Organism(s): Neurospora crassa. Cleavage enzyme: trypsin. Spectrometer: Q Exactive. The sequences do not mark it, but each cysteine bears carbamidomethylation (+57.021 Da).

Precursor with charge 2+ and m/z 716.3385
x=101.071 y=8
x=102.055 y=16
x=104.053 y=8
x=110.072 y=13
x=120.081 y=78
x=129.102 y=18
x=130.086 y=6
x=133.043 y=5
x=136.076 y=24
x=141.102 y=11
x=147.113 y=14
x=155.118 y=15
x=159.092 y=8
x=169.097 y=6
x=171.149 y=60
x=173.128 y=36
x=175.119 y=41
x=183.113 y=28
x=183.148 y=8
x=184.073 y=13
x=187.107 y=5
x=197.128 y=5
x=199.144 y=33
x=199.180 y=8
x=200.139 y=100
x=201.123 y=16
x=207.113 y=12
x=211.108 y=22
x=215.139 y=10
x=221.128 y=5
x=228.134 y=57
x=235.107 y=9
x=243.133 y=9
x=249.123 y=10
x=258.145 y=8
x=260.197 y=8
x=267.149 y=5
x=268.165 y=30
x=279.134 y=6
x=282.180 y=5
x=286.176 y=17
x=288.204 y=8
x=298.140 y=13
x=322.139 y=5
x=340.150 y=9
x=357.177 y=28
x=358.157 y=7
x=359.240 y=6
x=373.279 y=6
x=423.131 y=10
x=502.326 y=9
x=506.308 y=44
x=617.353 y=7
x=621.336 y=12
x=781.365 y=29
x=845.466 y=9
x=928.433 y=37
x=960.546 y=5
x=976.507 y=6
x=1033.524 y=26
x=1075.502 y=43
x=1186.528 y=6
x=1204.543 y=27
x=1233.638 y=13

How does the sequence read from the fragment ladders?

From precursor m/z 716.3385 and charge 2+, the neutral mass comes to 1430.662 Da.

We read the y series from the C-terminus, starting from water plus a proton (19.018):
y1 175.119: +156.101 = R
y2 288.204: +113.085 = L/I
y3 359.240: +71.036 = A
y4 506.308: +147.068 = F
y5 621.336: +115.028 = D
y6 781.365: +160.029 = C(+57.02)
y7 928.433: +147.068 = F
y8 1075.502: +147.069 = F
y9 1204.543: +129.041 = E
Remainder from the last y ion to MH+: 227.13 = a gap that fits A + R, or L/I + N, or Q + V (order open)

Reading from the N-terminal end, the b series starts at a proton (1.007):
b2 228.134: +227.127 = a gap that fits A + R, or L/I + N, or Q + V (order open)
b3 357.177: +129.043 = E

Partial sequence: <gap 227.127>EFFCDFALR. Any L could be I.

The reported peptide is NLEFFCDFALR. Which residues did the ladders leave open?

The gap of 227.127 is NL, calculated 227.127.
Whole peptide: calculated 1430.665 Da, measured 1430.662.

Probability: 99%
Ions assigned: a2+ (200.14), imm. F (120.08), b2+ (228.13), y4+ (506.31), y8+ (1075.50), y1+ (175.12), y7+ (928.43), y6+ (781.37), b3+ (357.18), y9+ (1204.54), b2-NH3+ (211.11), imm. E (102.06), y5+ (621.34), FCD internal (423.13), LE-CO internal (215.14), LE internal (243.13), b3-NH3+ (340.15), y2+ (288.20), y3+ (359.24), y9-H2O+ (1186.53), imm. C(cam) (133.04)